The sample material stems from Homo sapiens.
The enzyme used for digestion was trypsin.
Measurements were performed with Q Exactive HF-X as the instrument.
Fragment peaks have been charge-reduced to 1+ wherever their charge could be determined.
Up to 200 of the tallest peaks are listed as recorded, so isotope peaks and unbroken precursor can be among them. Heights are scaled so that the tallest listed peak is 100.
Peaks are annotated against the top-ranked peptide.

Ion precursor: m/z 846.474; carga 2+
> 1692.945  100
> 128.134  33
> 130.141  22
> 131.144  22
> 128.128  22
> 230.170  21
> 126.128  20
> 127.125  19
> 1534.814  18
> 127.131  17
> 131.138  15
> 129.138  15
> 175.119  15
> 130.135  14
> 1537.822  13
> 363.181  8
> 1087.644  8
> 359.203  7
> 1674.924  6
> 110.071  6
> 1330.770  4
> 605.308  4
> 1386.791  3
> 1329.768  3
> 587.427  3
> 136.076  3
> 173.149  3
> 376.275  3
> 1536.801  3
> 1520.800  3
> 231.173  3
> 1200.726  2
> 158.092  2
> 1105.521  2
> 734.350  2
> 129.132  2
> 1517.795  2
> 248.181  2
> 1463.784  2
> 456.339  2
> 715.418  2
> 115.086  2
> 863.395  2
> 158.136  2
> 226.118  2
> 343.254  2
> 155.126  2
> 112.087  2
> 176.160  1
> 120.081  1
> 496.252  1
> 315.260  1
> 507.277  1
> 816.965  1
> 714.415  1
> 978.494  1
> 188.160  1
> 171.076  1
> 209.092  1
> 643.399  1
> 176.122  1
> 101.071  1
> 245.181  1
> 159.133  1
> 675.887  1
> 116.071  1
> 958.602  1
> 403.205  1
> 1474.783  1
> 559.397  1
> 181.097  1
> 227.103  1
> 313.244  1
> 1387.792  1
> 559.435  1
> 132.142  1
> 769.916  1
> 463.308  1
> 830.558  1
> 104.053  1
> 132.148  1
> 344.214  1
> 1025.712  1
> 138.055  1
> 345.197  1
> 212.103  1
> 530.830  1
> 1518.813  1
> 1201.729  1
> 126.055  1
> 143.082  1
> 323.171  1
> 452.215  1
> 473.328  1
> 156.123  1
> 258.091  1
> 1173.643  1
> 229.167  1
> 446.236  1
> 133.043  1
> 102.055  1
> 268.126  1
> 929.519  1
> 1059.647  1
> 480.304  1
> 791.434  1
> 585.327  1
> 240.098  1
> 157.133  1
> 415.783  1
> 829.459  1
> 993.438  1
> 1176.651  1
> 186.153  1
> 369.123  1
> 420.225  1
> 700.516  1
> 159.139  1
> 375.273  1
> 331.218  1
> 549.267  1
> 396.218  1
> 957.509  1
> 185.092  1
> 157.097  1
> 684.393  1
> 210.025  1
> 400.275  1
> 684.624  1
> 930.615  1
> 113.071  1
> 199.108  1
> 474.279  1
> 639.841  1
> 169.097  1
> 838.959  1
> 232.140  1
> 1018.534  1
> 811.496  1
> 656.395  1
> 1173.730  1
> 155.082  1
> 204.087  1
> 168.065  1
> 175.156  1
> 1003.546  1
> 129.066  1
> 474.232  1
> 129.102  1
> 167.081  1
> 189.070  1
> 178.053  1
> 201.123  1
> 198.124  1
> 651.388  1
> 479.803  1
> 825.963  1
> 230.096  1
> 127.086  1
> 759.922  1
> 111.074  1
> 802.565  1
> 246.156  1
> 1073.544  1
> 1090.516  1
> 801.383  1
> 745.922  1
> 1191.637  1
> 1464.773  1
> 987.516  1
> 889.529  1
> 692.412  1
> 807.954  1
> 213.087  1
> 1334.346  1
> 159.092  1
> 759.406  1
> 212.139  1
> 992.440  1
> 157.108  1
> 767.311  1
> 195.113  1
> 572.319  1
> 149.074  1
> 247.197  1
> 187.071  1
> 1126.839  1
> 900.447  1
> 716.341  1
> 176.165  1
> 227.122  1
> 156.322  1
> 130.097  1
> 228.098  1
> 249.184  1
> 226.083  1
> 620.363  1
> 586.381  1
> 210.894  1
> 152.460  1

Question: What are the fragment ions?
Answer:
175.12: y1
363.18: y3
605.31: y5
734.35: y6
863.40: y7
992.44: y8
1105.52: y9
587.43: b1
700.52: b2
958.60: b4
1087.64: b5
1200.73: b6
1329.77: b7
1386.79: b8
157.11: y1-H2O
158.09: y1-NH3
716.34: y6-H2O
559.44: a1
1059.65: a5
102.06: E immonium
104.05: M immonium
112.09: R-NH3 immonium
230.17: tag ion
126.13: tag reporter
127.13: tag reporter
127.13: tag reporter
128.13: tag reporter
128.13: tag reporter
129.13: tag reporter
129.14: tag reporter
130.14: tag reporter
130.14: tag reporter
131.14: tag reporter
131.14: tag reporter
132.14: tag reporter isotope
132.15: tag reporter isotope
176.12: y1 isotope
231.17: tag ion isotope
1201.73: b6 isotope
1330.77: b7 isotope
1387.79: b8 isotope

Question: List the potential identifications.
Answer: [TMT6plex]-K[TMT6plex]LEEELEGMR - almost certain

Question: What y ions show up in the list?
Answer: y1, y3, y5, y6, y7, y8 and y9.

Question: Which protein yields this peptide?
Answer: Desmoplakin (DSP, P15924), residues 1593 to 1602.

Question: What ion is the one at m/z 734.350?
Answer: The peak at m/z 734.350 is assigned to y6, which represents the last 6 residues (ELEGMR), charge 1+.

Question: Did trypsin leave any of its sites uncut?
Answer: The number of missed sites is 1: after K1.